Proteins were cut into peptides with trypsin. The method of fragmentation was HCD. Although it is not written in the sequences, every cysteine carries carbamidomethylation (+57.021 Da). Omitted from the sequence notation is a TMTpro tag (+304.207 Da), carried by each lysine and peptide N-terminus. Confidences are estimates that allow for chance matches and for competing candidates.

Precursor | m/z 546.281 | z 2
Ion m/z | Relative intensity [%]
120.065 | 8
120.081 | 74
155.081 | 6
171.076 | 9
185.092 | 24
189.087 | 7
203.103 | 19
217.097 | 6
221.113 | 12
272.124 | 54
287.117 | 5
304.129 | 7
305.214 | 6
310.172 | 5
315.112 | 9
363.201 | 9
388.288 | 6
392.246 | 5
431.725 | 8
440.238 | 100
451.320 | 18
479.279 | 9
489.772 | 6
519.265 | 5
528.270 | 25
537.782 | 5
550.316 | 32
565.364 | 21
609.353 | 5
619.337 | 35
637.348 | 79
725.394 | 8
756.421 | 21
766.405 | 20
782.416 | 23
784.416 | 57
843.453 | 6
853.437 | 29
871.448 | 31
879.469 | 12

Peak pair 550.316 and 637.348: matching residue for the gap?
The gap comes to 87.032. The residue that fits is serine (S), residue mass 87.032.

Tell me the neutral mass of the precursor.
By the relation M = (m/z − 1.00728) × 2, M is 1090.547 Da.

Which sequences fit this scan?
SSASFSTT [high, 99%]

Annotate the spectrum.
y_1 120.065, y_2 221.113, b_1 392.246, b_2 479.279, b_3 550.316, b_4 637.348, b_5 784.416, b_6 871.448, y_2-H2O 203.103, b_4-H2O 619.337, b_5-H2O 766.405, b_6-H2O 853.437, a_4 609.353, a_5 756.421, a_6 843.453, internal-ST-H2O 171.076, internal-ST 189.087, imm. F 120.081, cleaved tag 305.214

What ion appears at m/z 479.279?
m/z 479.279 is labelled b_2, which refers to the first 2 residues (SS), charge 1+.

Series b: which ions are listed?
b1, b2, b3, b4, b5 and b6.

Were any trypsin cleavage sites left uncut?
Zero.